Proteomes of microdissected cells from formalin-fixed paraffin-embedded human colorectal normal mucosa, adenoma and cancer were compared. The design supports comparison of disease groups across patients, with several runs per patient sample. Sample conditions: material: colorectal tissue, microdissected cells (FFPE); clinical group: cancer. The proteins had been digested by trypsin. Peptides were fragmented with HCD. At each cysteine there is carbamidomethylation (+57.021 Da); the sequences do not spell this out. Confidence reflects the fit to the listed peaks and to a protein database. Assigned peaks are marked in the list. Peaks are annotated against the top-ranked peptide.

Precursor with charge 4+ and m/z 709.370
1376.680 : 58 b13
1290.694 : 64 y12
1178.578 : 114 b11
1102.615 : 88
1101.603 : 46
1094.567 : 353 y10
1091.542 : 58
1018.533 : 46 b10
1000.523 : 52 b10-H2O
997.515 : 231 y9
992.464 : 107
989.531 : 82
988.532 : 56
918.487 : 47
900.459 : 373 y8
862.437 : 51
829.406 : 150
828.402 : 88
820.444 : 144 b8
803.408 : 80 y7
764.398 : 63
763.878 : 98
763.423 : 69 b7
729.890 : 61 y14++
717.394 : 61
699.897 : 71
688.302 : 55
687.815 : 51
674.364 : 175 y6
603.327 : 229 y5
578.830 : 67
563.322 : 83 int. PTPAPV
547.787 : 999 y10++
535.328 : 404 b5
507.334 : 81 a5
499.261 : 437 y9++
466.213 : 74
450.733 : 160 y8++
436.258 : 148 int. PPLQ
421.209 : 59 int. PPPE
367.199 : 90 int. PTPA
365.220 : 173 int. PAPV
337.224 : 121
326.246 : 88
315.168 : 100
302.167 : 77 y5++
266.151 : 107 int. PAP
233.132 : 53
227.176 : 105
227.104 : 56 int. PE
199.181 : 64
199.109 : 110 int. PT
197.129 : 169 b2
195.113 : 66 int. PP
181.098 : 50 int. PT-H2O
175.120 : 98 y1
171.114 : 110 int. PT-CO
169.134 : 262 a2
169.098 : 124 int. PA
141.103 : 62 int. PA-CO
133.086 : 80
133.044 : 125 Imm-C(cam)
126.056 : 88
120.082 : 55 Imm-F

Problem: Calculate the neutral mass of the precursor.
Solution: 2833.451 Da, calculated as (m/z − 1.00728) × 4.

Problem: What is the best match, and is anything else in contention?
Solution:
1. VPPLQPMGPTCPTPAPVPPPEAPSPFR, very strong

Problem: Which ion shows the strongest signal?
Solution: Ion y10++ is the peak at m/z 547.787: the last 10 residues (PPPEAPSPFR), charge 2+.

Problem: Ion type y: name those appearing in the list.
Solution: y1, y5, y6, y7, y8, y9, y10, y12 and y14.

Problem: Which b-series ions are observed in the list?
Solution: b2, b5, b7, b8, b10, b11 and b13.